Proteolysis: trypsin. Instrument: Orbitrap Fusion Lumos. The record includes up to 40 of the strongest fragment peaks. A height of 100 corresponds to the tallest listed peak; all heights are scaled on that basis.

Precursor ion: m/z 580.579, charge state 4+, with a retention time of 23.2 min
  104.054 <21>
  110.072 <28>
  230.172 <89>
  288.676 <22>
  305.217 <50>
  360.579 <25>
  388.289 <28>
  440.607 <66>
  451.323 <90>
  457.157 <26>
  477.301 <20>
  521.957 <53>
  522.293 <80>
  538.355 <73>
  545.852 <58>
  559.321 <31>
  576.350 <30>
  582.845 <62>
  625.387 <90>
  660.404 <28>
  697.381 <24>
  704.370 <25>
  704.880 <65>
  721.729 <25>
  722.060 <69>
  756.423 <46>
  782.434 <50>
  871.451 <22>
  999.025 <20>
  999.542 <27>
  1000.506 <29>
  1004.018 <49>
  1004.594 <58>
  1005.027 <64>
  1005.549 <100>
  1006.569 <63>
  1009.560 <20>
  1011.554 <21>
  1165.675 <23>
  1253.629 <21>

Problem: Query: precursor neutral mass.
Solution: (m/z − 1.00728) × 4 = 2318.287 Da.

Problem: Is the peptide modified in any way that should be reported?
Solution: Yes. Modification list: a TMTpro tag on the N-terminus, a TMTpro tag on K4 and a TMTpro tag on K12.

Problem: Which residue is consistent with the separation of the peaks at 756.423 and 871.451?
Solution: Gap 115.028: aspartate (D), residue mass 115.027.

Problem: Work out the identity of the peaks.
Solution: 451.32 y1 | 538.36 y2 | 625.39 y3 | 756.42 y4 | 871.45 y5 | 1000.51 y6 | 576.35 b2 | 288.68 b2^2 | 660.40 b6^2 | 440.61 b6^3 | 782.43 b8^2 | 521.96 b8^3 | 559.32 b2-NH3 | 545.85 b4-NH3^2 | 457.16 int. PDED | 104.05 imm. M | 305.22 cleaved tag | 522.29 b8^3 13C

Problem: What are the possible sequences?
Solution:
#1 (tmtpro)-RDVK(tmtpro)PDEDMSSK(tmtpro), 0.99

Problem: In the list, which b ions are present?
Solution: b2, b6 and b8.

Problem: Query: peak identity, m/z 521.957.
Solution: m/z 521.957 corresponds to b8^3, i.e. the first 8 residues (RDVKPDED), charge 3+.

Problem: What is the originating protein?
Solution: Sickle tail protein (Skt, A2AQ25), residues 371 to 382 (other genes whose proteins hold it: 1).

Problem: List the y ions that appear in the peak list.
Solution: y1, y2, y3, y4, y5 and y6.